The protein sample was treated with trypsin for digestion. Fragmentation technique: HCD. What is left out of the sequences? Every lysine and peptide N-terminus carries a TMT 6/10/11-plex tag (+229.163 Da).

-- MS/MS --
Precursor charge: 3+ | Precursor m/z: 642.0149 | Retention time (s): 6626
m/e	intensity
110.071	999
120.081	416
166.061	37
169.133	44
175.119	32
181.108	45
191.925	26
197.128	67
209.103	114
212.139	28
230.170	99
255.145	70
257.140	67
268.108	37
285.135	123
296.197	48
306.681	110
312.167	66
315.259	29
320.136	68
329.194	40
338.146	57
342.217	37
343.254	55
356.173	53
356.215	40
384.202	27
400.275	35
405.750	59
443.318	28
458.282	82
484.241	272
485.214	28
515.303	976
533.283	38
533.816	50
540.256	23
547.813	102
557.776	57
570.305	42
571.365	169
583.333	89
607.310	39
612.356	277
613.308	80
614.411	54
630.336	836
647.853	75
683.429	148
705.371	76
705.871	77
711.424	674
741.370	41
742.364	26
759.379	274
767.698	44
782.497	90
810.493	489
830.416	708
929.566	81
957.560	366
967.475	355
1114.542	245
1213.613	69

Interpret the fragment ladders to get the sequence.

Precursor record: m/z 642.0149 | charge 3+ | neutral mass 1923.023 Da.

The y-ion series, read from the C-terminus, with a start of 19.018 (water plus a proton):
y1 175.119: +156.101 = R
y3 329.194: +154.075 = a gap (could be G + P, in either order)
y5 533.283: +204.089 = a gap (could be F + G, in either order)
y6 630.336: +97.053 = P
y7 759.379: +129.043 = E
y8 830.416: +71.037 = A
y9 967.475: +137.059 = H
y10 1114.542: +147.067 = F
y11 1213.613: +99.071 = V
Between the last y ion and the whole peptide (MH+): 710.42 = a stretch that the mass alone does not identify

In the b series, reading runs from the N-terminus and begins at a proton (1.007):
b1 343.254: +342.247 = L/I with the terminal +229.16
b2 400.275: +57.021 = G
b3 515.303: +115.028 = D
b4 612.356: +97.053 = P
b5 711.424: +99.068 = V
b6 810.493: +99.069 = V
b7 957.560: +147.067 = F

Combined: LGDPVVFHAEP<gap 204.089><gap 154.075>R. These steps give only the mass of each gap. L = Leu or Ile.

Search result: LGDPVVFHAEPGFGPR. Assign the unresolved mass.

The gap of 204.089 is GF, calculated 204.090.
The gap of 154.075 is GP, calculated 154.074.
Its calculated mass is 1923.021 Da, and the precursor gives 1923.023.

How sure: 0.99
Labelled peaks: 175.119 is y1, 329.194 is y3, 533.283 is y5, 630.336 is y6, 759.379 is y7, 830.416 is y8, 967.475 is y9, 484.241 is y9²⁺, 1114.542 is y10, 557.776 is y10²⁺, 1213.613 is y11, 607.310 is y11²⁺, 705.371 is y13²⁺, 343.254 is b1, 400.275 is b2, 515.303 is b3, 612.356 is b4, 711.424 is b5, 810.493 is b6, 957.560 is b7, 547.813 is b8²⁺, 583.333 is b9²⁺, 647.853 is b10²⁺, 255.145 is y2-NH3, 312.167 is y3-NH3, 613.308 is y6-NH3, 741.370 is y7-H2O, 315.259 is a1, 683.429 is a5, 782.497 is a6, 929.566 is a7, 169.133 is internal PV-CO, 181.108 is internal HA-CO, 197.128 is internal PV, 209.103 is internal HA, 257.140 is internal FH-CO, 285.135 is internal FH, 296.197 is internal PVV, 320.136 is internal HAE-H2O, 338.146 is internal HAE, 356.173 is internal FHA, 384.202 is internal VFH, 485.214 is internal FHAE, 110.071 is imm. H, 120.081 is imm. F, 230.170 is tag ion, 705.871 is y13²⁺+i